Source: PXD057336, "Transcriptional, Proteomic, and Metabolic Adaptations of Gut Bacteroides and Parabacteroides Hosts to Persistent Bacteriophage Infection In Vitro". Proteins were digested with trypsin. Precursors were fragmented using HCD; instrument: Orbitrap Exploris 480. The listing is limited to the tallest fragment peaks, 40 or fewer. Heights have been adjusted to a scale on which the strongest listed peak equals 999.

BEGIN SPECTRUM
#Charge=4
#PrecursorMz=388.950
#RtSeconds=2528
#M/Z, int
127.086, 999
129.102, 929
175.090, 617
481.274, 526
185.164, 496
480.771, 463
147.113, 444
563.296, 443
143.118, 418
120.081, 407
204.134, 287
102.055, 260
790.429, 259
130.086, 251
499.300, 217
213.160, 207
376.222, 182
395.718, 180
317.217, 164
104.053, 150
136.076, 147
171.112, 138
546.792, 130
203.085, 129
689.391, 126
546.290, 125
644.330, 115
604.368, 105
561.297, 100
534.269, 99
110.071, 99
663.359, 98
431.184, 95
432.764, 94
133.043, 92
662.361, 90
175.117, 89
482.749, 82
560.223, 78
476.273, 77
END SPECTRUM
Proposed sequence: C[+57.0215]RNEELFKETVK
Conf.: 99%
Modified residues: carbamidomethylation on C1
Chemical formula: C66H109N19O22S
Calculated monoisotopic mass: 1551.7715 Da
Observed mass: 1551.771 Da
Matched peaks: imm. E = 102.055, imm. F = 120.081, y1-H2O = 129.102, y1-NH3 = 130.086, a1 = 133.043, y1 = 147.113, y6^2+ = 376.222, b3 = 431.184, y7^2+ = 432.764, y4 = 476.273, b4 = 560.223, y5 = 604.368